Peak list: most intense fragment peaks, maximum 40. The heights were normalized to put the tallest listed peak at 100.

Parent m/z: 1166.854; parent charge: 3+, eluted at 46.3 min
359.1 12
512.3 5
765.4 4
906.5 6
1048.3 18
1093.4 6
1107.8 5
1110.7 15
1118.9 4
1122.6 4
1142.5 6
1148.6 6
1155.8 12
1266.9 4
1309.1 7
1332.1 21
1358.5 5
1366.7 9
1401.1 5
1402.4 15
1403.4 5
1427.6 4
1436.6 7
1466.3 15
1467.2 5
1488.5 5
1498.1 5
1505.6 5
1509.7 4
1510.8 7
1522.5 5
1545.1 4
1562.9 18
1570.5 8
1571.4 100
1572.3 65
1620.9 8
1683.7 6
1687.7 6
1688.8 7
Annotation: {"765.4": "y6", "906.5": "y15(2+)", "1401.1": "y24(2+)", "1570.5": "y27(2+) +PLE", "359.1": "b3 +MKV", "1687.7": "b15", "1155.8": "b20(2+)", "1332.1": "b23(2+) +THN", "1509.7": "b26(2+) +AHF", "1358.5": "b24-H2O(2+)", "1688.8": "b15 isotope"}
Ranking:
  MKVPLEANSTEDEQDC(+57.02)FSDNTHNAHFYNGK	probable
Formula: C147H216N42O54S2
Matched intensity: 20%
Bonds covered: 7 of 29
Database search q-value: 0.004
Neutral mass: 3497.540 Da
Stretches of unproven order: M1-V3, P4-E6, A7-D15, C16-N20, T21-N23, H25-F26, Y27-K30

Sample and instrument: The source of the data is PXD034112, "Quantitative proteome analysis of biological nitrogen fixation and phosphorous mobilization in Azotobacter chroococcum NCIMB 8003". Protease for the digest: trypsin. Fragmentation by CID; spectra measured on Orbitrap Fusion. Fragment masses are of low resolution, good to about 0.5 m/z.